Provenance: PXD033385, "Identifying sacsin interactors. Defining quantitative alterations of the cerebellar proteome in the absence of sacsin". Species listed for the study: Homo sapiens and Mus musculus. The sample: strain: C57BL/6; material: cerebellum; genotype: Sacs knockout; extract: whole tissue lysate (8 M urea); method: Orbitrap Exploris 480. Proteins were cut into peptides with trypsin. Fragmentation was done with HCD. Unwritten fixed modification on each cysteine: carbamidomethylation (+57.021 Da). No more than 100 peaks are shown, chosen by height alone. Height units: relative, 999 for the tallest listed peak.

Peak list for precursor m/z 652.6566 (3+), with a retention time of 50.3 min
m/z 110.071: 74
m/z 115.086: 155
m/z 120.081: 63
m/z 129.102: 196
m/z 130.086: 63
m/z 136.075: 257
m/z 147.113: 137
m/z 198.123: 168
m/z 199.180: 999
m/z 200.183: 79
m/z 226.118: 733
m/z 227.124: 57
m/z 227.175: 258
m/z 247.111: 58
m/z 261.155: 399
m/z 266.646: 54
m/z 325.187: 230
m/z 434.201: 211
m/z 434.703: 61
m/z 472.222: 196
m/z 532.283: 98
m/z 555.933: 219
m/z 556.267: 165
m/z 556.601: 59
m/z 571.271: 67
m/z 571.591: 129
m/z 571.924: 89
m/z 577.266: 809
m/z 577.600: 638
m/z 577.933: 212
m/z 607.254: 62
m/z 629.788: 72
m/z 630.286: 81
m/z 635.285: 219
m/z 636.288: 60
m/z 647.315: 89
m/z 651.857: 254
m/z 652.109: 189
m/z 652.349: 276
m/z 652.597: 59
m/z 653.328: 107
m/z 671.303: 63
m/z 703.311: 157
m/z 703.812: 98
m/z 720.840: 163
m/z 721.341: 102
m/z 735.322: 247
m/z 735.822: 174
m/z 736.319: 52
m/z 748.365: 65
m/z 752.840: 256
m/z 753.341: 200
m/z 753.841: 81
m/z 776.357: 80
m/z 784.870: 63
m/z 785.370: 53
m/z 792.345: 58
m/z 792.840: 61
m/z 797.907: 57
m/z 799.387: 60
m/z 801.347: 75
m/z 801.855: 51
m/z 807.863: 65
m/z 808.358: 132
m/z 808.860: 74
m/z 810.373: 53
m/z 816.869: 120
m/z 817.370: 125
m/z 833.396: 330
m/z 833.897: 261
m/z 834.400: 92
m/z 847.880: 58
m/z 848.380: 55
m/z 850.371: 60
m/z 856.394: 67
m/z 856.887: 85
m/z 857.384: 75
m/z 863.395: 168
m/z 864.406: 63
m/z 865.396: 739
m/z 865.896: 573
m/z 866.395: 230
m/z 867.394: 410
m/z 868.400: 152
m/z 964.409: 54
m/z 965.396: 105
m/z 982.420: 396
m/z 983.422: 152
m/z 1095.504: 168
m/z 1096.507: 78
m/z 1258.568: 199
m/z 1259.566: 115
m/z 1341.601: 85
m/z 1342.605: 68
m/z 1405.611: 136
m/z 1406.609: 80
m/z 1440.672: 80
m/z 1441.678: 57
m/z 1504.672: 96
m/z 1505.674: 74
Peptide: LLPQVM[Oxidation]YLDGYDRDNK
Posterior probability: 0.99
Other candidates: none in contention
Molecular formula: C86H134N22O28S | Theoretical neutral mass: 1954.9459 Da | Error: +1.1 ppm | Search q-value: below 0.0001 | Protein: Acidic leucine-rich nuclear phosphoprotein 32 family member A (Anp32a, O35381) | Species: Mus musculus | Neutral mass: 1954.948 Da | Order taken from the database: R13-D14
Fragment ions: 129.102 [y1-H2O], 130.086 [y1-NH3], 136.075 [imm Y], 147.113 [y1], 198.123 [internal PQ-CO], 199.180 [a2], 200.183 [a2 isotope], 226.118 [internal PQ], 227.124 [internal PQ isotope], 227.175 [b2], 247.111 [internal VM[Oxidation]], 261.155 [y2], 266.646 [y4 2+], 325.187 [internal PQV], 434.201 [y7 2+], 434.703 [y7 2+ isotope], 472.222 [internal PQVM[Oxidation]], 532.283 [y4], 577.266 [y14 3+], 577.600 [y14 3+ isotope], 577.933 [y14 3+ 2nd isotope], 629.788 [y10 2+], 630.286 [y5-NH3], 635.285 [internal PQVM[Oxidation]Y], 636.288 [internal PQVM[Oxidation]Y isotope], 647.315 [y5], 671.303 [y11-CH4SO 2+], 703.311 [y11 2+], 703.812 [y11 2+ isotope], 720.840 [y12-CH4SO 2+], 721.341 [y12-CH4SO 2+ isotope], 748.365 [internal PQVM[Oxidation]YL], 752.840 [y12 2+], 753.341 [y12 2+ isotope], 753.841 [y12 2+ 2nd isotope], 784.870 [y13-CH4SO 2+], 785.370 [y13-CH4SO 2+ isotope], 807.863 [y13-H2O 2+], 808.358 [y13-NH3 2+], 808.860 [y13-NH3 2+ isotope], 810.373 [y6], 816.869 [y13 2+], 817.370 [y13 2+ isotope], 833.396 [y14-CH4SO 2+], 833.897 [y14-CH4SO 2+ isotope], 834.400 [y14-CH4SO 2+ 2nd isotope], 850.371 [y7-NH3], 856.394 [y14-H2O 2+], 856.887 [y14-NH3 2+], 857.384 [y14-NH3 2+ isotope], 865.396 [y14 2+], 865.896 [y14 2+ isotope], 866.395 [y14 2+ 2nd isotope], 867.394 [y7], 868.400 [y7 isotope], 964.409 [y8-H2O], 965.396 [y8-NH3], 982.420 [y8], 983.422 [y8 isotope], 1095.504 [y9], 1096.507 [y9 isotope], 1258.568 [y10], 1259.566 [y10 isotope], 1341.601 [y11-CH4SO], 1342.605 [y11-CH4SO isotope], 1405.611 [y11], 1406.609 [y11 isotope], 1440.672 [y12-CH4SO], 1441.678 [y12-CH4SO isotope], 1504.672 [y12], 1505.674 [y12 isotope]